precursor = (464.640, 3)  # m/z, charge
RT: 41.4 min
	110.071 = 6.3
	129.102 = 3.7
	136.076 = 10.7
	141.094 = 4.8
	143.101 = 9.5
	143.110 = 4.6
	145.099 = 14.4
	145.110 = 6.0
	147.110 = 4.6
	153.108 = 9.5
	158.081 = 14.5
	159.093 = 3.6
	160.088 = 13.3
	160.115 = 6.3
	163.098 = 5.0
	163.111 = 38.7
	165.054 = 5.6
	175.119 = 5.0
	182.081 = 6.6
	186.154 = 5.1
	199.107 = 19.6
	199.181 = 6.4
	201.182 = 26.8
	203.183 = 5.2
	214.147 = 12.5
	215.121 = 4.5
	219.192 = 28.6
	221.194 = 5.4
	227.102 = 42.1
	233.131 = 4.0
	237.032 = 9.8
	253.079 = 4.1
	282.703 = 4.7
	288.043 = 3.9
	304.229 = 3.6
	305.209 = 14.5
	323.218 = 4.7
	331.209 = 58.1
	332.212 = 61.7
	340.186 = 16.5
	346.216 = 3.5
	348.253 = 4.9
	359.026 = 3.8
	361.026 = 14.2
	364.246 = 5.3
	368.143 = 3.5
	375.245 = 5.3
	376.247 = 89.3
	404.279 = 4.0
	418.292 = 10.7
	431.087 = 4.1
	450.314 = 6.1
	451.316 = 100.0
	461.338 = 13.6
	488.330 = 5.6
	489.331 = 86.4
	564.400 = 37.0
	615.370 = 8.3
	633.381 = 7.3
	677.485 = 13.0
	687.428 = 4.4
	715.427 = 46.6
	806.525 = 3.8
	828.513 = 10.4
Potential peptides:
#1 [iTRAQ8plex]-AIPELIK[iTRAQ8plex]	55%
#2 [iTRAQ8plex]-AIPEILK[iTRAQ8plex]	40%
I/L variants: identical fragment masses.
Precursor neutral mass: 1390.898 Da
Annotated peaks (top candidate): 199.107 (int. PE-CO), 227.102 (int. PE), 282.703 (y2²⁺), 305.209 (tag ion), 340.186 (int. IPE), 348.253 (a1), 376.247 (b1), 451.316 (y1), 461.338 (a2), 489.331 (b2), 564.400 (y2), 677.485 (y3), 687.428 (a4), 715.427 (b4), 806.525 (y4), 828.513 (b5)

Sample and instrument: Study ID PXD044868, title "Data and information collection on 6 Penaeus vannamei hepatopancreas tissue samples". The sample material stems from Penaeus vannamei. The sample: material: hepatopancreas; treatment: white spot syndrome virus infection; time: 12 h post infection. The digesting enzyme was trypsin. The experiment used Q Exactive HF as its mass spectrometer.